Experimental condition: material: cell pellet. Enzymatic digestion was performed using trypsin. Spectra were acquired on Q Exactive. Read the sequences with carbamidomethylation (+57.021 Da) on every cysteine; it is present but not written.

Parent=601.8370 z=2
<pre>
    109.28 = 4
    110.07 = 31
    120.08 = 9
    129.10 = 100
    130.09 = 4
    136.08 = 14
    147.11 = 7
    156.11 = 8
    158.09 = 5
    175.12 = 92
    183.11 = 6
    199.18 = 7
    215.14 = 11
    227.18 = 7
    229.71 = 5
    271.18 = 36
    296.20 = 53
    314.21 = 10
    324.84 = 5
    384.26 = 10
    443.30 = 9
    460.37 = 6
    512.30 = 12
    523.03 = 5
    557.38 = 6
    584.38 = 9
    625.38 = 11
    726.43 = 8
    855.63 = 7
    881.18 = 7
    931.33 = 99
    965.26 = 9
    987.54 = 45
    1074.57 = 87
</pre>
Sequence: KSGGFTISHLR
Conf.: near certain
PTMs: none | Calculated monoisotopic mass: 1201.6568 Da | Neutral mass: 1201.659 Da | Order taken from the database: G3-F5, S8-L10
Peak assignments: y1+ 175.12; y4+ 512.30; y5+ 625.38; y6+ 726.43; y9+ 987.54; y10+ 1074.57; y1-NH3+ 158.09; y2-NH3+ 271.18; internal TI 215.14; Imm-H 110.07; Imm-F 120.08